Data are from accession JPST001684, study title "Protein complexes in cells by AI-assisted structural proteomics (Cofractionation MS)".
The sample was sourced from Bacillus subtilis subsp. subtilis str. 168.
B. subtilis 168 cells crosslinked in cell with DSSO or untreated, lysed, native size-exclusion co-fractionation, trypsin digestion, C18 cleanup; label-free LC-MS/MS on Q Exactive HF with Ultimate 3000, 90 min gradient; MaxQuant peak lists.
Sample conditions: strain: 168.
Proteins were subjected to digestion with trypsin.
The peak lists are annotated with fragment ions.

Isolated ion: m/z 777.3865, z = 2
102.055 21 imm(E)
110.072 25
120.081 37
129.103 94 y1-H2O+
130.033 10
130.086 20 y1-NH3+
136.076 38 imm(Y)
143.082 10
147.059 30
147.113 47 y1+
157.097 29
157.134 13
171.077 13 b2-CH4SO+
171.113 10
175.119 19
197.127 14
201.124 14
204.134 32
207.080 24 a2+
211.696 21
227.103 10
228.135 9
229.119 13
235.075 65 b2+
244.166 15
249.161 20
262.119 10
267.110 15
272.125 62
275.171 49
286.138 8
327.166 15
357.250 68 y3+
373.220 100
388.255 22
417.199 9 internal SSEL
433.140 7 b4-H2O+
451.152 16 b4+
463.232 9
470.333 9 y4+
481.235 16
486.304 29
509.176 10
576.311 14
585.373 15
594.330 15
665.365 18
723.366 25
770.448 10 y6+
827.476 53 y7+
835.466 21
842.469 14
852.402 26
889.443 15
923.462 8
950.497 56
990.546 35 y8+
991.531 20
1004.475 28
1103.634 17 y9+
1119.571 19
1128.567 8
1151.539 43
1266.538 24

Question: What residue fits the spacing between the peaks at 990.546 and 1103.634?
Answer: The observed gap, 113.088, agrees with the residue mass of leucine or isoleucine (L/I), 113.084.

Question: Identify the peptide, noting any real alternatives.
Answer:
* M(ox)SSELYGWNLPLK (confidence 99%)